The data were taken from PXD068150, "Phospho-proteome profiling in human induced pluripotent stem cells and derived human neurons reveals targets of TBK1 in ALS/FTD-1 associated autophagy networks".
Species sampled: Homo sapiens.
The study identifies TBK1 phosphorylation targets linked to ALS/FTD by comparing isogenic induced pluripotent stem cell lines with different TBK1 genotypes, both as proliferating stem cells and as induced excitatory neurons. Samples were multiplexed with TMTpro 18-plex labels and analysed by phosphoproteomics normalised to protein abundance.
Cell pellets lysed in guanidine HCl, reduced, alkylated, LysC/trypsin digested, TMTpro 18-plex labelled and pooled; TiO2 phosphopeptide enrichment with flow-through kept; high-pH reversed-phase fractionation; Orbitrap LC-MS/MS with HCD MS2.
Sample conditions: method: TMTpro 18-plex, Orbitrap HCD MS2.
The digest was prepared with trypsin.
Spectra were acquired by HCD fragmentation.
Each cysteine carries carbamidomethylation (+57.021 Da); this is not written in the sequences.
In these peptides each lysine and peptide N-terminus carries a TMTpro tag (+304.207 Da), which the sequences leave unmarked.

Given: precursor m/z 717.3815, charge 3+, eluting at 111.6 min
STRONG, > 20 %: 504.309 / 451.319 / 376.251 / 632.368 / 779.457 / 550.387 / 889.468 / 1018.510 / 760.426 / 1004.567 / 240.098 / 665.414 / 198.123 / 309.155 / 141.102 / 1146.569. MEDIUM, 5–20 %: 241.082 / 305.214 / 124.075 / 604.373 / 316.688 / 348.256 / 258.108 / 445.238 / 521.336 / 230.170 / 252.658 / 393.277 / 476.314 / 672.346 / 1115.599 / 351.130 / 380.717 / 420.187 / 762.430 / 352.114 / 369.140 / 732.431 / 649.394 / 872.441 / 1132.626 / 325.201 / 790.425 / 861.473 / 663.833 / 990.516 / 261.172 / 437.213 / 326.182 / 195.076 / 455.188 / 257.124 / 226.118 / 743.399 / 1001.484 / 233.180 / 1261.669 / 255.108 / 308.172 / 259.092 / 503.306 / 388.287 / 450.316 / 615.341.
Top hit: AQQQEEQGS(-h2o)VNDVK (probable, 85%)
Elemental formula: C78[13C]14H150N22[15N]4O32
Calculated monoisotopic mass: 2149.1261 Da
Backbone bonds with an ion: 11 of 13
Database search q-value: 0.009
Protein match: Ribosomal biogenesis protein LAS1L (LAS1L, Q9Y4W2)
Location: 552-565
Protein's organism: Homo sapiens
Neutral mass: 2149.123 Da
Residues the ladder does not order: G8-V10
Peak identities:
* 451.319 = y1+
* 550.387 = y2+
* 665.414 = y3+
* 779.457 = y4+
* 1004.567 = y7+
* 1132.626 = y8+
* 1261.669 = y9+
* 376.251 = b1+
* 504.309 = b2+
* 632.368 = b3+
* 760.426 = b4+
* 889.468 = b5+
* 1018.510 = b6+
* 1146.569 = b7+
* 762.430 = y4-NH3+
* 1115.599 = y8-NH3+
* 615.341 = b3-NH3+
* 743.399 = b4-NH3+
* 872.441 = b5-NH3+
* 1001.484 = b6-NH3+
* 348.256 = a1+
* 476.314 = a2+
* 604.373 = a3+
* 732.431 = a4+
* 861.473 = a5+
* 990.516 = a6+
* 226.118 = internal-GS(-h2o)V
* 240.098 = internal-QE-H2O
* 241.082 = internal-EE-H2O
* 255.108 = internal-QGS(-h2o)
* 257.124 = internal-QQ
* 258.108 = internal-QE
* 259.092 = internal-EE
* 305.214 = whole tag